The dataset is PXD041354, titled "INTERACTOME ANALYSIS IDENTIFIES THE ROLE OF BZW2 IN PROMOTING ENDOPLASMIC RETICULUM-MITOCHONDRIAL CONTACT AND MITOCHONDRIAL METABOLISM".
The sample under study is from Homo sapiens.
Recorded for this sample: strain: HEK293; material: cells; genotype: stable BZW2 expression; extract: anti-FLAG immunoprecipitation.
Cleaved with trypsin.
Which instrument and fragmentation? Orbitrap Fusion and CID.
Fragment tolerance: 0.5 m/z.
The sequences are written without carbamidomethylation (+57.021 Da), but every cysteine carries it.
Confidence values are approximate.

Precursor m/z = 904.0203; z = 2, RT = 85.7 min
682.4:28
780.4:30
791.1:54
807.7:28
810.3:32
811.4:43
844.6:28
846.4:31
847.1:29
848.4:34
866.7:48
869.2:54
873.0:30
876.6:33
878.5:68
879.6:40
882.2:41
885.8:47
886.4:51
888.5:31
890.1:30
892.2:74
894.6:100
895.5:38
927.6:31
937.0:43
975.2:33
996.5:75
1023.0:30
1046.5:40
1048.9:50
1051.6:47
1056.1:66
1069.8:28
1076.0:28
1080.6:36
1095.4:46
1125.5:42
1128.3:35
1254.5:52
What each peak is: b6 682.4, y14^2 791.1, b7 811.4, y9 996.5, y10 1125.5, y11 1254.5
Call: LLQVVEEPQALAAFLR[Label:13C(6)15N(4)], probability 0.40; else something unlisted, probability 0.60
Neutral mass: 1806.026 Da